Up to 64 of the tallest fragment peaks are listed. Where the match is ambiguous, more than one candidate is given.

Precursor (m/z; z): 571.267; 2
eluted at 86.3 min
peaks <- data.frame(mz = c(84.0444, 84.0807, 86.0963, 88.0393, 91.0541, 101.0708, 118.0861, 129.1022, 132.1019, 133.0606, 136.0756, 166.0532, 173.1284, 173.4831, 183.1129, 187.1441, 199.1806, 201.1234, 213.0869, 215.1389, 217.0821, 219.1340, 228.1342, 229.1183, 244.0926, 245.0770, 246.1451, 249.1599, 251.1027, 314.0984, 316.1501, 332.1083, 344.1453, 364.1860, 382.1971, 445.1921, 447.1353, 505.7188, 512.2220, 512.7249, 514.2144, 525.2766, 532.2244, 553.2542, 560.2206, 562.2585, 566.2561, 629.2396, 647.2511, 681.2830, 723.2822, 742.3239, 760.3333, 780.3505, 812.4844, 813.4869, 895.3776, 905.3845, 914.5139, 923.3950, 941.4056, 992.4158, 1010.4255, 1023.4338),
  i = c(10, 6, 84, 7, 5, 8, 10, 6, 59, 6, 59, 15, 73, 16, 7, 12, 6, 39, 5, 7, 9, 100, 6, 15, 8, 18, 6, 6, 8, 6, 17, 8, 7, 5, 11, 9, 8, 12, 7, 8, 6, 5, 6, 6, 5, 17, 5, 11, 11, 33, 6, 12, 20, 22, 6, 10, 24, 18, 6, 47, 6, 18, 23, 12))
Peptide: SLDESDLYSL - 99%
Chemical formula: C49H76N10O21
Calculated mass: 1140.5186 Da
Protein's organism: Homo sapiens
Peaks accounted for: 84.0444 (Imm-E-H2O); 86.0963 (Imm-L/I); 88.0393 (Imm-D); 132.1019 (y1); 136.0756 (Imm-Y); 173.1284 (a2); 183.1129 (b2-H2O); 201.1234 (b2); 217.0821 (int(ES)); 219.1340 (y2); 229.1183 (int(LD)); 245.0770 (int(DE)); 251.1027 (int(YS)); 314.0984 (int(DES-H2O)); 316.1501 (b3); 332.1083 (int(DES)); 364.1860 (y3-H2O); 382.1971 (y3); 445.1921 (b4); 447.1353 (int(DESD)); 514.2144 (b5-H2O); 532.2244 (b5); 562.2585 (parent-H2O²⁺); 629.2396 (b6-H2O); 647.2511 (b6); 742.3239 (b7-H2O); 760.3333 (b7); 905.3845 (b8-H2O); 923.3950 (b8); 941.4056 (y8); 992.4158 (b9-H2O); 1010.4255 (b9)

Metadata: Material from Homo sapiens was analysed. The sample: run type: fraction series; strain: SK-N-MC expressing HLA-A*02:01; material: cells; health: Ewing sarcoma; treatment: interferon gamma; dose: 100 IU/mL; time: 24 h; extract: HLA class I peptides (bb7.2 immunoprecipitation); fraction: 2. No protease step here; the peptides were measured undigested. Data were collected with HCD fragmentation on Orbitrap Fusion.